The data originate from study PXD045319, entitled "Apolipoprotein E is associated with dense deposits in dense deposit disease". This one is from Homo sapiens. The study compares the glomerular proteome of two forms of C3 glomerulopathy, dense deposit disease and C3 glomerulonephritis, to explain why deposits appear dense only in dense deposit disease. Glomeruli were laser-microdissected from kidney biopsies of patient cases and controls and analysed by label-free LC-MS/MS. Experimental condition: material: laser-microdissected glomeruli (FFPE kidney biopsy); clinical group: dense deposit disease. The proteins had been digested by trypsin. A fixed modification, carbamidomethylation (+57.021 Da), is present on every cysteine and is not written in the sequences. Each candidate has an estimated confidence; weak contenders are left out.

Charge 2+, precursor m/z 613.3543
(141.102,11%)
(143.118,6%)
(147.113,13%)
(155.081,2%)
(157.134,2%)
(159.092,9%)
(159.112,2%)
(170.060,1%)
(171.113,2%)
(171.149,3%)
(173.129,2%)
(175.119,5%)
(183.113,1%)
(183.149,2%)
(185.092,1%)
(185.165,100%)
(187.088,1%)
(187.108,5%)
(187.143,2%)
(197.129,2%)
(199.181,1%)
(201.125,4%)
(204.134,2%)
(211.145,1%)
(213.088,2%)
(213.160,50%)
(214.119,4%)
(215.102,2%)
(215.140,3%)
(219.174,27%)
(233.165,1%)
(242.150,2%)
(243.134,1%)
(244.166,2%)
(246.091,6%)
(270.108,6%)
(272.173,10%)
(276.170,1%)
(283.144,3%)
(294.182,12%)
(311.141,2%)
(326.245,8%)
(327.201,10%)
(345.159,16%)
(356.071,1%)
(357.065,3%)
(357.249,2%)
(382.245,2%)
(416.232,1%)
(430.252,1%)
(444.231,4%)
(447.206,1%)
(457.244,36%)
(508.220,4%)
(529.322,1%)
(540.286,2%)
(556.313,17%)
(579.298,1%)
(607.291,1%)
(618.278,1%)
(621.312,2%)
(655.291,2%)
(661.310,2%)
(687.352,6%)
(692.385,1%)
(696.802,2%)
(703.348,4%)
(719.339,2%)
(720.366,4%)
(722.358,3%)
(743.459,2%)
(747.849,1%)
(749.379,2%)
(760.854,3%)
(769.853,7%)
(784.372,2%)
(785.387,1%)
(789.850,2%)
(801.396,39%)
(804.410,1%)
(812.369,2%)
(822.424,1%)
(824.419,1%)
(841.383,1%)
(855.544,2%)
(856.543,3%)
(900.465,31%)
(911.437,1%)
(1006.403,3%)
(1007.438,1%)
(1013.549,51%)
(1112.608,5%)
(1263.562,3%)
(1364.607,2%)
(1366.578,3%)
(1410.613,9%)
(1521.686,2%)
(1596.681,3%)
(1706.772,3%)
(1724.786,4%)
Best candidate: LVLVNMVYFK (confidence 0.99)
Chemical formula: C60H96N12O13S | Precursor mass error: -0.0 ppm | Cleavages seen: 9 of 9 | Protein: Serpin B13 (SERPINB13, Q9UIV8) | Residues: 175-184 | Protein's organism: Homo sapiens | Observed mass: 1224.694 Da
Peak assignments:
mz,ion
185.165,a2
1013.549,y8
213.160,b2
801.396,y6
457.244,y3
900.465,y7
556.313,y4
345.159,VNM internal
147.113,y1
294.182,y2
327.201,LVN internal
326.245,b3
687.352,y5
246.091,NM internal
1112.608,y9
508.220,NMVY internal
214.119,VN internal
283.144,YF-CO internal
784.372,y6-NH3
311.141,YF internal
276.170,y2-H2O